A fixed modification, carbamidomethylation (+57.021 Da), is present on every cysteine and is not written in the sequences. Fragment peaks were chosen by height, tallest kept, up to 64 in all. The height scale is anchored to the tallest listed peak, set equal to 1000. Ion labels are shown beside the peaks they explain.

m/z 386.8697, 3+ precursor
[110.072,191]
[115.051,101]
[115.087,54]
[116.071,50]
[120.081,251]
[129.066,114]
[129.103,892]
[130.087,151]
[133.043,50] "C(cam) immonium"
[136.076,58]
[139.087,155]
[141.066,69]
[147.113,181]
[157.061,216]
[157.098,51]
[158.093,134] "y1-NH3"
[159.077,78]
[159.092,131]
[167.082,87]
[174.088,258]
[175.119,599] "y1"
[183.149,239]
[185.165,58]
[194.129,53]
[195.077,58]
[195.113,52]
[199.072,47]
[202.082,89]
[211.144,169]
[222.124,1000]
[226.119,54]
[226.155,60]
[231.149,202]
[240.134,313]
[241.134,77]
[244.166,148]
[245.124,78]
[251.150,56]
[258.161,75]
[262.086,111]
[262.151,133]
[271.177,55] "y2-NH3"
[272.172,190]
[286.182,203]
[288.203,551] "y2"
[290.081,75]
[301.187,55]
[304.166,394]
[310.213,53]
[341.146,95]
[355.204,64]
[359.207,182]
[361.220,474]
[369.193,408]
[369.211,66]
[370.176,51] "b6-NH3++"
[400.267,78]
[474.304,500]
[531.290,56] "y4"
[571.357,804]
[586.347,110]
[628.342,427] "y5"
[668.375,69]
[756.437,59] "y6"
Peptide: ICEKPQDIR (0.99)
PTMs: only the fixed ones | Calculated monoisotopic mass: 1157.5863 Da | Intensity explained: 17% | Cleavages seen: 5 of 8 | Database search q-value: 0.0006 | From protein: Mucin-2 (Muc5b, E9Q5I3) | Residues whose order the peaks leave open: I1-E3, Q6-D7

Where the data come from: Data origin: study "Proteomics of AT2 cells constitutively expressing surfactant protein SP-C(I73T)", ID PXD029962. Sample: Mus musculus. Conditions of this sample: strain: C57BL/6J; material: isolated lung alveolar type 2 cells; genotype: Sftpc I73T knock-in with Emc3 deletion in AT2 cells (I73T/CreERT;Emc3 flox/flox). Proteolysis was carried out with trypsin. Instrument: Q Exactive HF; fragmentation: HCD.